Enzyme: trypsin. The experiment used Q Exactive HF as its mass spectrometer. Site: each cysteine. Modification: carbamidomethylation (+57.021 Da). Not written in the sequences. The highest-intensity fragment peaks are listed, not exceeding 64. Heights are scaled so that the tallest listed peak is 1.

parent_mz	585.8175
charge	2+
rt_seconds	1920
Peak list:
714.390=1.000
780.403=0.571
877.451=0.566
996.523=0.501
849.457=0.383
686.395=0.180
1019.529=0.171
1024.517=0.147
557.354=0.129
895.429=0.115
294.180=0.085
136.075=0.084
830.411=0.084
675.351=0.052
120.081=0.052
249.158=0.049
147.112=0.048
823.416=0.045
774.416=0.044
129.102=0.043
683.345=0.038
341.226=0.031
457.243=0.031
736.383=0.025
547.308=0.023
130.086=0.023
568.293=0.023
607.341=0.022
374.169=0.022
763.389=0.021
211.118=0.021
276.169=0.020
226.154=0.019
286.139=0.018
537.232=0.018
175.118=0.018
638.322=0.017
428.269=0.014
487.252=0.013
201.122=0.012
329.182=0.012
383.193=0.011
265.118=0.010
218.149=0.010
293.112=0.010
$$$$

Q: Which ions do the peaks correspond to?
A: {"imm F": 120.08, "y1-H2O": 129.10, "y1-NH3": 130.09, "imm Y": 136.08, "y1": 147.11, "b2-NH3": 211.12, "internal-EY-CO": 265.12, "y2-H2O": 276.17, "internal-EY": 293.11, "y2": 294.18, "b3": 341.23, "internal-PFE": 374.17, "y3": 457.24, "internal-LPFE": 487.25, "internal-PFEY": 537.23, "a6": 686.40, "b6": 714.39, "y6": 830.41, "a7": 849.46, "b7": 877.45, "a8": 996.52, "b8": 1024.52}

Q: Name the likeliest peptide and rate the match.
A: ARLPFEYFK (confidence 99%)

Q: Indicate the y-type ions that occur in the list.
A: y1, y2, y3 and y6.

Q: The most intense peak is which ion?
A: That's b6 at m/z 714.390, in other words the first 6 residues (ARLPFE), charge 1+.